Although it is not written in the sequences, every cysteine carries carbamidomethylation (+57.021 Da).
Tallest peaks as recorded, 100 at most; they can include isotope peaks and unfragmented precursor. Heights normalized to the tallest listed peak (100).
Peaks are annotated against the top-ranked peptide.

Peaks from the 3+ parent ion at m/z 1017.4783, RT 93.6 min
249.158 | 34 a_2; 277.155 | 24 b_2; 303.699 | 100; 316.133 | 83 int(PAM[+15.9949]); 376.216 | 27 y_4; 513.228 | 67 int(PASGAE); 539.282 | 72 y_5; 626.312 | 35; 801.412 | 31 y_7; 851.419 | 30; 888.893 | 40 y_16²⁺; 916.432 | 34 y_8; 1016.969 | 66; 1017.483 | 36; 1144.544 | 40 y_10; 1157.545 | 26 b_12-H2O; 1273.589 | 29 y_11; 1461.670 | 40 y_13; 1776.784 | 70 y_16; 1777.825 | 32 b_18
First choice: IYEPASGAELGSVPAM[+15.9949]STEEVDYVYASAK
Confidence in the match: fairly high, 90%
Mods: oxidation on M16 | Chemical formula: C134H204N30O49S | Share of listed intensity explained: 71% | Backbone bonds with an ion: 9 of 28 | Observed mass: 3049.413 Da | Stretches of unproven order: I1-Y2, E3-V13, P14-M16, S17-T18, E20-V21, Y23-V24, A26-K29

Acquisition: The sample was taken from Streptococcus mutans serotype C. Sample details: material: cytoplasmic membrane; medium: Terleckyj defined medium; genotype: sfp deletion. The digest was prepared with trypsin. The mass spectrometer used for acquisition was Q Exactive HF.